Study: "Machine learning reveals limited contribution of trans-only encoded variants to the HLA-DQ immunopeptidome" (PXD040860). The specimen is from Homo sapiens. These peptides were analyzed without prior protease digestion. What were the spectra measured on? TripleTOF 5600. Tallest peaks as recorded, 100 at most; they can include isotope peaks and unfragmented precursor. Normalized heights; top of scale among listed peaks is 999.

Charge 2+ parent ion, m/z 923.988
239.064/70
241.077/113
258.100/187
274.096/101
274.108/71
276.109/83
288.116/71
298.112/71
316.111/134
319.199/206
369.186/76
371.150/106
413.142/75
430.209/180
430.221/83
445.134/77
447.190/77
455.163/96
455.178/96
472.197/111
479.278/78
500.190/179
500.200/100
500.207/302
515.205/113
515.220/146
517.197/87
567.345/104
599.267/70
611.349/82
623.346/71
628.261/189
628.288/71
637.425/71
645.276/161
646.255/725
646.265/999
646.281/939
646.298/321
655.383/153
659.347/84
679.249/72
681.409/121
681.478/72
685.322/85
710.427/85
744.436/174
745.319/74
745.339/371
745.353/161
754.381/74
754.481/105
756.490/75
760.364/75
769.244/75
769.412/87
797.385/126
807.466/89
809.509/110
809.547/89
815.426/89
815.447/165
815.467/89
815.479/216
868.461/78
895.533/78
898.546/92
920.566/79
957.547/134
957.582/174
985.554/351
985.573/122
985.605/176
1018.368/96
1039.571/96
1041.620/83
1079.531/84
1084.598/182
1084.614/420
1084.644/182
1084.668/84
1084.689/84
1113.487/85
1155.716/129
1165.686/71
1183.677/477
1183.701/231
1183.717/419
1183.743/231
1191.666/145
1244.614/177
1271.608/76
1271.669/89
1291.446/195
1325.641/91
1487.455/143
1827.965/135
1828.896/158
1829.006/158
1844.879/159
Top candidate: EDAGKYVCRAVVPRVGAG (confidence 0.90)
PTMs: none
Chemical formula: C79H131N25O24S
Cleavages seen: 4 of 17
From protein: Kin of IRRE-like protein 3 (KIRREL3, Q8IZU9)
Residues: 391-408
Taxon: Homo sapiens
Neutral mass: 1845.961 Da
Order not shown by the fragments: E1-A3, G4-Y6, C8-V11, V12-G18
Ion assignments: 655.383 y7, 1084.598 y11, 1183.677 y12, 316.111 b3, 646.281 b6-H2O, 745.353 b7-H2O, 288.116 a3